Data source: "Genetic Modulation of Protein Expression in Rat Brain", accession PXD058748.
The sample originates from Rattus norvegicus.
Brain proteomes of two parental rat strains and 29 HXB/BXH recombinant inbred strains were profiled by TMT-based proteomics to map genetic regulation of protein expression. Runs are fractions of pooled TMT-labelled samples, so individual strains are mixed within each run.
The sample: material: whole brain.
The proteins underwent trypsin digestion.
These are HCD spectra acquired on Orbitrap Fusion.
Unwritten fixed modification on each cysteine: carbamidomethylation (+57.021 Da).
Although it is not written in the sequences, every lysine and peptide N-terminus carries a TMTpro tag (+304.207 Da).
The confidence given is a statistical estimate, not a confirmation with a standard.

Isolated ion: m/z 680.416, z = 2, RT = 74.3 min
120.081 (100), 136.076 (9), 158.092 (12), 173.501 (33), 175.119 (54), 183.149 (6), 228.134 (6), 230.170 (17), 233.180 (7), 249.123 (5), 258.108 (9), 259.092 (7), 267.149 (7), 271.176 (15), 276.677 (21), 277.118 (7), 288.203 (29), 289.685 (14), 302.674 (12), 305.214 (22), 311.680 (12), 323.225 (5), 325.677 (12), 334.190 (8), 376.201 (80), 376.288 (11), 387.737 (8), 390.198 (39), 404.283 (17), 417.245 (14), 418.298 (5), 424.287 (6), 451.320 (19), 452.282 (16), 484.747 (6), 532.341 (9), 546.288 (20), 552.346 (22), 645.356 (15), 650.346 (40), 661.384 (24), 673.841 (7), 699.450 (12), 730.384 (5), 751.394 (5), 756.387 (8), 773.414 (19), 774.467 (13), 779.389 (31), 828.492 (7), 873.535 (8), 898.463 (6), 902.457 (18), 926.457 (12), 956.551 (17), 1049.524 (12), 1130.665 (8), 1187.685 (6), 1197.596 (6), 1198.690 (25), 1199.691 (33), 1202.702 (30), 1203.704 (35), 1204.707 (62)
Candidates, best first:
  VQEIVQALR: high, 99%
Formula: C54[13C]7H107N15[15N]2O17
Matched intensity: 21%
Backbone bonds with an ion: 7 of 8
Source protein: Valine--tRNA ligase, mitochondrial (Vars2, Q6MG21)
Neutral mass: 1358.817 Da
Matched peaks: 158.092 y1-17, 175.119 y1, 271.176 y2-17, 288.203 y2, 305.214 whole tag, 376.288 a1, 404.283 b1, 532.341 b2, 661.384 b3, 699.450 y6, 774.467 b4, 828.492 y7, 873.535 b5, 956.551 y8